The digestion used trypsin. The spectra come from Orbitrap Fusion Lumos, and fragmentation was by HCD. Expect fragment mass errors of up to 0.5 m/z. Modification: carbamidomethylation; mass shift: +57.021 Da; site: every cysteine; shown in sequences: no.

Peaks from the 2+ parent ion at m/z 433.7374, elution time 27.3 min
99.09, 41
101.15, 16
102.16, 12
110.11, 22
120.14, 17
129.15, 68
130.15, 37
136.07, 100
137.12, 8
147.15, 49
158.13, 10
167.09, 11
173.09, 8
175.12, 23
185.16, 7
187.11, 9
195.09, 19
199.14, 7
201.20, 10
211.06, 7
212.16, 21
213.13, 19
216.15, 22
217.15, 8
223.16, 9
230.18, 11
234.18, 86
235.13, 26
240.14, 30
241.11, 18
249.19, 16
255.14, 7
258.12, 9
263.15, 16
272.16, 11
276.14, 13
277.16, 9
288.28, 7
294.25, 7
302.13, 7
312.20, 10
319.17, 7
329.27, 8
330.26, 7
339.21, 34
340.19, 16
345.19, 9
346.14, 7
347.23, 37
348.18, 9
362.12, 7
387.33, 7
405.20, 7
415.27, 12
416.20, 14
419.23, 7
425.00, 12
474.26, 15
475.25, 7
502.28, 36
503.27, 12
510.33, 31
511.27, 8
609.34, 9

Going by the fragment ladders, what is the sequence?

For precursor m/z 433.7374 and charge 2+: neutral mass 865.460 Da.

From a start of water plus a proton (19.018), the y ions read from the C-terminal end:
y1 147.15: +128.13 = K/Q
y2 234.18: +87.03 = S
y3 347.23: +113.05 = L/I
y4 510.33: +163.10 = Y
y5 609.34: +99.01 = V
From the final y ion to the full peptide (MH+): 257.13 = a gap (could be A + W, or C(+57.02) + P, or E + K/Q, or R + T, in either order)

From these steps alone: <257.13>VYLS(K/Q). Each L may be isoleucine.

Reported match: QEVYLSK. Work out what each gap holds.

QE weighs 257.101, for the gap of 257.13.
Its calculated mass is 865.455 Da, and the precursor gives 865.460.

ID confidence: 0.99
Peak annotations:
147.15: y1
234.18: y2
347.23: y3
510.33: y4
609.34: y5
258.12: b2
129.15: y1-18
216.15: y2-18
240.14: b2-18
339.21: b3-18
502.28: b4-18
101.15: a1
230.18: a2
329.27: a3 or y3-18
425.00: precursor-18^2+
136.07: immonium Y
511.27: y4 isotope